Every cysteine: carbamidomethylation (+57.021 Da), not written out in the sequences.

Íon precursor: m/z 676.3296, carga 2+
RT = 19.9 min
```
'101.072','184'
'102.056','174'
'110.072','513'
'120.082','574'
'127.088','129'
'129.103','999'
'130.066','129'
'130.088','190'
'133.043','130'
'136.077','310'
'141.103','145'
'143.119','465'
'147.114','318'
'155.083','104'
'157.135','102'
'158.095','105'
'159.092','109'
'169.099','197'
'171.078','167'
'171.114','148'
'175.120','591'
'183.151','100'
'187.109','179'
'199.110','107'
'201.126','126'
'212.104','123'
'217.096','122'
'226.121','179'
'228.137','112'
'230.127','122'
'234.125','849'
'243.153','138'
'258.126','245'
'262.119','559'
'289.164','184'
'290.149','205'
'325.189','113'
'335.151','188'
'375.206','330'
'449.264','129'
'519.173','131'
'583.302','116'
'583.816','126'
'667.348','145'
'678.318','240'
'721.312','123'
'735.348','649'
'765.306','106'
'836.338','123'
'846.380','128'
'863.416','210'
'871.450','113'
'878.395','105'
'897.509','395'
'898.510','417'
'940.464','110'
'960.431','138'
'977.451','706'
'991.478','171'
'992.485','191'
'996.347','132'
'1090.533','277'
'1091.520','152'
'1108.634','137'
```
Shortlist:
1. NFINQGPYENR - confident
PTMs: none | Formula: C59H86N18O19 | Calculated mass: 1350.6317 Da | Precursor error: +9.6 ppm | Matched intensity: 41% | Bonds covered: 7 of 10 | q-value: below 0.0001 | From protein: V-type proton ATPase subunit B, kidney isoform (ATP6V1B1, P15313) | Species: Homo sapiens | Residues whose order the peaks leave open: N1-F2, P7-E9
Peak assignments: 101.072 = imm(Q), 102.056 = imm(E), 120.082 = imm(F), 136.077 = imm(Y), 158.095 = y1-NH3, 175.120 = y1, 234.125 = a2, 262.119 = b2, 289.164 = y2, 375.206 = b3, 678.318 = y5, 735.348 = y6, 846.380 = y7-NH3, 863.416 = y7, 960.431 = y8-NH3, 977.451 = y8, 1090.533 = y9

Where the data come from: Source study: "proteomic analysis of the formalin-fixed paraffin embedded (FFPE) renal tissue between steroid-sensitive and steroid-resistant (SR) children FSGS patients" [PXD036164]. Species: Homo sapiens. Sample conditions: material: kidney biopsy, formalin-fixed paraffin-embedded; clinical group: focal segmental glomerulosclerosis (children). The enzyme used for digestion was trypsin. MS2 spectra: HCD, acquired on Q Exactive HF.